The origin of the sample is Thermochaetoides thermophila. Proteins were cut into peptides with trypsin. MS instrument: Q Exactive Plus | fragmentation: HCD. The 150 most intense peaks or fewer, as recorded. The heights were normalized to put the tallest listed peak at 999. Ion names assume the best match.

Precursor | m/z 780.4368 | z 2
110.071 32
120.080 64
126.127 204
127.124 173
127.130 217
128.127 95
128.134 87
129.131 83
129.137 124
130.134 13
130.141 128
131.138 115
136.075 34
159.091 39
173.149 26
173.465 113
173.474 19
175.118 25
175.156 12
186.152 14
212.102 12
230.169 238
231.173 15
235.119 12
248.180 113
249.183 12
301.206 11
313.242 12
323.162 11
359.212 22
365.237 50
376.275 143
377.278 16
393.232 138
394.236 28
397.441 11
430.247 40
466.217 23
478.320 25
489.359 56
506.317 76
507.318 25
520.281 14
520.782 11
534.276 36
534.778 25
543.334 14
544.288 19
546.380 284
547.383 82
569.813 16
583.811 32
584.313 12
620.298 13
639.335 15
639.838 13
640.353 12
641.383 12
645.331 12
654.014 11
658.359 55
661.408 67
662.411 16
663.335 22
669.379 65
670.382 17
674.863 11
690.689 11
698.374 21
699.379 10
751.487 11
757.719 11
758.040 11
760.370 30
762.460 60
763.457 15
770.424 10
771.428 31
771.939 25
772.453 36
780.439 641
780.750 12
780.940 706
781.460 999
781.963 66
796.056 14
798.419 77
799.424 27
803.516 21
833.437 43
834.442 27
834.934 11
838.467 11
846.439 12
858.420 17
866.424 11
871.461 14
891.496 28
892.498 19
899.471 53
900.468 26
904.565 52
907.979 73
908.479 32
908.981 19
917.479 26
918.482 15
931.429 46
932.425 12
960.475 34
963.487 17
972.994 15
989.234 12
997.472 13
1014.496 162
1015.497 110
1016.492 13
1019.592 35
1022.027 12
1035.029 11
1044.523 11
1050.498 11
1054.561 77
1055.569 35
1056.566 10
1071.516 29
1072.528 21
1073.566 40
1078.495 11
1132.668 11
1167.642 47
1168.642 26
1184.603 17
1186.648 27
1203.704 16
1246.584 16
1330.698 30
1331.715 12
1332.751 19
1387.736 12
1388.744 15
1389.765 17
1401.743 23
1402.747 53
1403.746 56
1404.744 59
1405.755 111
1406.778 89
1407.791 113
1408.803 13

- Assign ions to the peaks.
  precursor++ isotope: 780.940
precursor++: 780.439
y3: 546.380
intact tag: 230.169
reporter ion: 127.130
reporter ion: 126.127
reporter ion: 127.124
b6: 1014.496
y1: 376.275
b1: 393.232
reporter ion: 130.141
reporter ion: 129.137
reporter ion: 131.138
b6 isotope: 1015.497
reporter ion: 128.127
reporter ion: 128.134
reporter ion: 129.131
y3 isotope: 547.383
b4: 798.419
y7: 1054.561
b2: 506.317
y4: 661.408
b3: 669.379
y5: 762.460
y2: 489.359
b5: 899.471
a1: 365.237
y8: 1167.642
y7 isotope: 1055.569
Imm-Y: 136.075
precursor-H2O++: 771.428
b7: 1071.516
y6: 891.496
b1 isotope: 394.236
b4 isotope: 799.424
y8 isotope: 1168.642
b5 isotope: 900.468
a2: 478.320
b2 isotope: 507.318
b7 isotope: 1072.528
y6 isotope: 892.498
b8: 1184.603
b3 isotope: 670.382
y1 isotope: 377.278
y4 isotope: 662.411
y5 isotope: 763.457
intact tag isotope: 231.173
reporter ion: 130.134
b6-NH3: 997.472
b6 2nd isotope: 1016.492
a3: 641.383
y7 2nd isotope: 1056.566
a4: 770.424

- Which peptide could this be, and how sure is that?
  {"[TMT6plex]-YIYETN[Deamidated]GIK[TMT6plex]": "secure, 99%"}